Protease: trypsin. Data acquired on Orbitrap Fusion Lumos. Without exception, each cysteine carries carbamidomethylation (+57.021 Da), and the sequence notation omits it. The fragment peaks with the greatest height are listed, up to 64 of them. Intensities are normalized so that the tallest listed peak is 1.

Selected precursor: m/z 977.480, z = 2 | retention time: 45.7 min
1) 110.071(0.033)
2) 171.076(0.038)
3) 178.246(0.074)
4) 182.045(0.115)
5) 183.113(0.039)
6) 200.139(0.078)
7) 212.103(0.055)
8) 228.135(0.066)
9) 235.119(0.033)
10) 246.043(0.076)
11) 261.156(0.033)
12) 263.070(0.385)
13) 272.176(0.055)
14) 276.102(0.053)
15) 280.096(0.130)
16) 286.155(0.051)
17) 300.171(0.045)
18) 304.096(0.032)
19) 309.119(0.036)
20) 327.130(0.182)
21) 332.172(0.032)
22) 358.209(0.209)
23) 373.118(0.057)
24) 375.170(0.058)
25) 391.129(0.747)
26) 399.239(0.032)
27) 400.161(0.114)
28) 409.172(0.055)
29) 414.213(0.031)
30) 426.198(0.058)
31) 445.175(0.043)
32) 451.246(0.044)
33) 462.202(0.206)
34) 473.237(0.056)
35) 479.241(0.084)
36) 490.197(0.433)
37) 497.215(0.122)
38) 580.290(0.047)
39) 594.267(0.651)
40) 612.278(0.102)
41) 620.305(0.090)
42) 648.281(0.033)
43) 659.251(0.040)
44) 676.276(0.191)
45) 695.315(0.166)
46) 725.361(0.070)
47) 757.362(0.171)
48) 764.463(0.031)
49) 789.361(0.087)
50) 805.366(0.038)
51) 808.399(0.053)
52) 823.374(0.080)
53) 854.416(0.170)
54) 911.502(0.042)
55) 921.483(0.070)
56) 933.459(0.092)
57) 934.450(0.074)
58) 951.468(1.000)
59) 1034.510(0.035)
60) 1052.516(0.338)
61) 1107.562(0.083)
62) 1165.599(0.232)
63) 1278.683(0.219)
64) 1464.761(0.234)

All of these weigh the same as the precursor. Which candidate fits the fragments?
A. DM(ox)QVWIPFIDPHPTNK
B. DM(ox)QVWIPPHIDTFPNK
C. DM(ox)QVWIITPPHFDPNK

C: DM(ox)QVWIITPPHFDPNK. Matched b and y ions by option: 11 for A, 10 for B and 16 for C.

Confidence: near certain, 99%
Labelled peaks:
- immonium H, 110.071
- internal-QV-CO, 200.139
- internal-PN, 212.103
- internal-QV, 228.135
- internal-PH, 235.119
- y2, 261.156
- b2, 263.070
- internal-WI-CO, 272.176
- internal-M(ox)Q, 276.102
- internal-VW, 286.155
- internal-WI, 300.171
- b3-CH4SO, 327.130
- internal-PPH, 332.172
- y3, 358.209
- b3-H2O, 373.118
- internal-M(ox)QV, 375.170
- b3, 391.129
- internal-VWI, 399.239
- internal-HFD, 400.161
- internal-QVW, 414.213
- b4-CH4SO, 426.198
- a4, 462.202
- y4, 473.237
- internal-PPHF, 479.241
- b4, 490.197
- internal-PHFD, 497.215
- internal-PPHFD, 594.267
- b5-CH4SO, 612.278
- y5, 620.305
- a5, 648.281
- b5-NH3, 659.251
- b5, 676.276
- b6-CH4SO, 725.361
- y6, 757.362
- b6, 789.361
- y7, 854.416
- y8-H2O, 933.459
- y8-NH3, 934.450
- y8, 951.468
- y9-H2O, 1034.510
- y9, 1052.516
- y10, 1165.599
- y11, 1278.683
- y12, 1464.761